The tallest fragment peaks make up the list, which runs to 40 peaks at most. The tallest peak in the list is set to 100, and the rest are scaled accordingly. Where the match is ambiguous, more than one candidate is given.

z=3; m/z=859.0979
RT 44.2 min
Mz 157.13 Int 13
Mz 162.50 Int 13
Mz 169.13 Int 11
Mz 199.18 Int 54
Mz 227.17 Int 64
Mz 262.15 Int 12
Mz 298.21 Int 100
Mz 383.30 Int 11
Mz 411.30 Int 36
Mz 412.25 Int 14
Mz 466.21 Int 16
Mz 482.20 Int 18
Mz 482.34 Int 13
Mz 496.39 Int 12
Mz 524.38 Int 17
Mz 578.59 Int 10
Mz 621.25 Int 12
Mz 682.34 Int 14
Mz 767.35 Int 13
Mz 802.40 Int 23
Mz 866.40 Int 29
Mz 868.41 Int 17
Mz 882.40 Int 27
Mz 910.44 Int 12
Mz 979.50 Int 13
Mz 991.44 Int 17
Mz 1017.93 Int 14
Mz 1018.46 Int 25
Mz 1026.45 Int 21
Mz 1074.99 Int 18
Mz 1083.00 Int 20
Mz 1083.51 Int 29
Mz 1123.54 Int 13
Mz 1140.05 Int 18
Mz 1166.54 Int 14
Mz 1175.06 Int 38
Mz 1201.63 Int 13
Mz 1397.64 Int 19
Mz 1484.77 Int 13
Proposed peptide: LIALLANGEFH[Oxidation]SGEQLGETLGM[Oxidation]SR (long shot, 25%)
Explained peaks:
* 199.18 = a2
* 227.17 = b2
* 262.15 = y2
* 298.21 = b3
* 383.30 = a4
* 411.30 = b4
* 412.25 = internal-LLAN
* 466.21 = y4
* 496.39 = a5
* 524.38 = b5
* 767.35 = y14++
* 802.40 = y8-CH4SO
* 866.40 = y8
* 979.50 = y9
* 1017.93 = y19-NH3++
* 1026.45 = y19++
* 1083.00 = y20++
* 1166.54 = y22-NH3++
* 1175.06 = y22++

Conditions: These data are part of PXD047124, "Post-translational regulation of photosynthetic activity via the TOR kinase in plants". The sample is from Nicotiana benthamiana. Experimental condition: material: leaf; treatment: biotin labelling; extract: streptavidin enrichment of biotinylated proteins. The protease used was trypsin. Spectra were recorded on Q Exactive using HCD fragmentation.